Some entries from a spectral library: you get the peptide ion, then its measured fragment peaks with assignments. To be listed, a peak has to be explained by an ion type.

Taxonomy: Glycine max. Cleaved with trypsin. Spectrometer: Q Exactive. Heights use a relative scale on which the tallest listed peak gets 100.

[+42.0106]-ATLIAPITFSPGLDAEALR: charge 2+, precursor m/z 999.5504
175.119 : 9.7 = y1
197.093 : 10.6 = b2-H2O
215.103 : 27.0 = b2
282.180 : 7.4 = int. IAP
294.181 : 5.7 = int. PIT-H2O
300.192 : 25.1 = a3
310.177 : 65.4 = b3-H2O
312.194 : 5.1 = int. PIT
328.187 : 100.0 = b3
359.243 : 9.3 = y3
441.270 : 28.9 = b4
559.321 : 51.4 = y5
941.508 : 40.0 = y9
1028.534 : 12.1 = y10
1175.603 : 10.4 = y11
1486.789 : 46.6 = y14
Confidence: 99%